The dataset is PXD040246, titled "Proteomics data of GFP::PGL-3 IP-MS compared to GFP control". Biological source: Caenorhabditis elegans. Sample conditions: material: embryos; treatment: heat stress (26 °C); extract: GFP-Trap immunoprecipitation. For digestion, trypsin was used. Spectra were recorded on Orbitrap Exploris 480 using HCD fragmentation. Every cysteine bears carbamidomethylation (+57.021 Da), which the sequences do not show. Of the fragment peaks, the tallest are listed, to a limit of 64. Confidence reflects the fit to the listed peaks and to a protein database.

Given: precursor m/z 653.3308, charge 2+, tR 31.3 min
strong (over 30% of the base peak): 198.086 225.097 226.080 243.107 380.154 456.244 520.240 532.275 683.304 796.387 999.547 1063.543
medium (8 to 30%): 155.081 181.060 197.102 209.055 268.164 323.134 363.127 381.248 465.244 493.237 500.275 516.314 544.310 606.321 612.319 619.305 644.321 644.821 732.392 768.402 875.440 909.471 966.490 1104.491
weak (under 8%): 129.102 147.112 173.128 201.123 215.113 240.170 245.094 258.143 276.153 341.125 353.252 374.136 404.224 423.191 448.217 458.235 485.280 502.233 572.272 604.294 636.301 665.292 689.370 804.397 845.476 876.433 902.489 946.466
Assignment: QNPGLLYPM[Oxidation]EK (99%)
Modifications: oxidation on M9
Elemental formula: C58H92N14O18S
Calculated mass: 1304.6435 Da
Error: +2.7 ppm
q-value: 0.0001
Protein: FACT complex subunit SSRP1-A (hmg-4, P41848)
Organism: Caenorhabditis elegans
Assigned peaks: [(129.102, "y_1-H2O"), (147.112, "y_1"), (155.081, "internal PG"), (215.113, "a_2"), (225.097, "b_2-H2O"), (226.080, "b_2-NH3"), (243.107, "b_2"), (245.094, "internal PM[Oxidation]"), (258.143, "y_2-H2O"), (268.164, "internal PGL"), (276.153, "y_2"), (323.134, "b_3-NH3"), (374.136, "internal PM[Oxidation]E"), (380.154, "b_4-NH3"), (381.248, "internal PGLL"), (423.191, "y_3"), (456.244, "y_4-CH4SO"), (493.237, "b_5-NH3"), (500.275, "y_9-CH4SO^2"), (502.233, "y_4-H2O"), (520.240, "y_4"), (532.275, "y_9^2"), (544.310, "internal PGLLY"), (606.321, "b_6-NH3"), (619.305, "y_5-CH4SO"), (644.321, "precursor-H2O^2"), (644.821, "precursor-H2O^2+i"), (665.292, "y_5-H2O"), (683.304, "y_5"), (732.392, "y_6-CH4SO"), (768.402, "b_7-H2O"), (796.387, "y_6"), (845.476, "y_7-CH4SO"), (902.489, "y_8-CH4SO"), (909.471, "y_7"), (966.490, "y_8"), (999.547, "y_9-CH4SO"), (1063.543, "y_9")]